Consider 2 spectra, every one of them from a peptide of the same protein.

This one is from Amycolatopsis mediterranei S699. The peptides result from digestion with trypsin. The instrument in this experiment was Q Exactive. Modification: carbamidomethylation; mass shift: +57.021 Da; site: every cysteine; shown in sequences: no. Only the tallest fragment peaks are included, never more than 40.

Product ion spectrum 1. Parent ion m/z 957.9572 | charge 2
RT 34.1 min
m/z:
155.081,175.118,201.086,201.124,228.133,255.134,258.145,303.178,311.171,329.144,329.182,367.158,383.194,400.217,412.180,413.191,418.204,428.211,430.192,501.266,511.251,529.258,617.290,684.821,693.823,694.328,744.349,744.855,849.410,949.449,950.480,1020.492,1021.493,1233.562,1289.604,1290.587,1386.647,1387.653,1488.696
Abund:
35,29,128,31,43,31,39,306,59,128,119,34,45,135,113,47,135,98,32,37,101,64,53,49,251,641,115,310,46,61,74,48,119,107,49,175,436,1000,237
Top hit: AEAGVTPGPDATTSELDGAR
Match confidence: 99%
Matched peaks: 175.118 is y1, 303.178 is y3, 418.204 is y4, 949.449 is y9, 1020.492 is y10, 1289.604 is y13, 1386.647 is y14, 693.823 is y14++, 744.349 is y15++, 201.086 is b2, 329.144 is b4, 428.211 is b5, 529.258 is b6, 684.821 is y14-H2O++, 849.410 is y18-NH3++, 511.251 is b6-H2O, 400.217 is a5, 501.266 is a6, 228.133 is int(AGV), 258.145 is int(GVT), 329.182 is int(AGVT), 367.158 is int(PGPD)

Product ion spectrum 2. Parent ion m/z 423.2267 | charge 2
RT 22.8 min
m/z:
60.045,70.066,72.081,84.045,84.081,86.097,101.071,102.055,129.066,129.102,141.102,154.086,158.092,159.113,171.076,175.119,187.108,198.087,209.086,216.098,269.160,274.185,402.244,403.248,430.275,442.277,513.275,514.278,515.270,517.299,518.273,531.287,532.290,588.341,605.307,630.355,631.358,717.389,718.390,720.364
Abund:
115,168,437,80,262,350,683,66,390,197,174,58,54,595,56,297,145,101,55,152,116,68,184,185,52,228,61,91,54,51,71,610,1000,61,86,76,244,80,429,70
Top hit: GASVEQVR
Match confidence: 99%
Matched peaks: 175.119 is y1, 274.185 is y2, 402.244 is y3, 531.287 is y4, 630.355 is y5, 717.389 is y6, 129.066 is b2, 216.098 is b3, 158.092 is y1-NH3, 513.275 is y4-H2O, 198.087 is b3-H2O, 101.071 is a2, 60.045 is S immonium, 72.081 is V immonium, 84.045 is E-H2O immonium, 102.055 is E immonium

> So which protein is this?
4-hydroxy-tetrahydrodipicolinate reductase (dapB, A0A9R0UBM0).

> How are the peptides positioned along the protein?
AEAGVTPGPDATTSELDGAR (156-175), GASVEQVR (176-183).

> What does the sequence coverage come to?
They account for 28 of the protein's 246 residues (11%).